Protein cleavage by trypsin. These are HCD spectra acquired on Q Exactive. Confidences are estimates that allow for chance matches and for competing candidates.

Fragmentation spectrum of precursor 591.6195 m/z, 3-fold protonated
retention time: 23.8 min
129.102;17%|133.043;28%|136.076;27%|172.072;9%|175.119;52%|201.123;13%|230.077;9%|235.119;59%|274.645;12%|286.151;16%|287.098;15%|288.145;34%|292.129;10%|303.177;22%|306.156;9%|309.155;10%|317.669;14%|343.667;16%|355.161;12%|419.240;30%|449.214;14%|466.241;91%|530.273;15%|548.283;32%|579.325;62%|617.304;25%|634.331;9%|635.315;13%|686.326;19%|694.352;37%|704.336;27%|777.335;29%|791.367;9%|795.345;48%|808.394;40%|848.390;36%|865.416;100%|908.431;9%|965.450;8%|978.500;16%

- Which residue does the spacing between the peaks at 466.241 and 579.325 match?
  Subtraction gives 113.084, which matches the residue mass of leucine or isoleucine (L/I) (113.084).

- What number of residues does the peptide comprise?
  Peptide length = 15 residues.

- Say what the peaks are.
    175.12 y1 +R
  303.18 y2 +Q
  466.24 y3 +Y
  579.33 y4 +I
  694.35 y5 +D
  808.39 y6 +N
  865.42 y7 +G
  978.50 y8 +L
  235.12 b2 +HP
  306.16 b3 +A
  419.24 b4 +L
  548.28 b5 +E
  274.65 b5++
  635.32 b6 +S
  795.35 b7 +C[Carbamidomethyl]
  908.43 b8 +L
  965.45 b9 +G
  286.15 y2-NH3
  449.21 y3-NH3
  791.37 y6-NH3
  848.39 y7-NH3
  288.15 b3-H2O
  530.27 b5-H2O
  617.30 b6-H2O
  309.16 b6-H2O++
  777.34 b7-H2O
  172.07 int GN
  230.08 int ND
  287.10 int GND
  292.13 int YQ
  133.04 imm. C(cam)
  136.08 imm. Y

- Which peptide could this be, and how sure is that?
  1. HPALESC[Carbamidomethyl]LGNDIYQR [99%]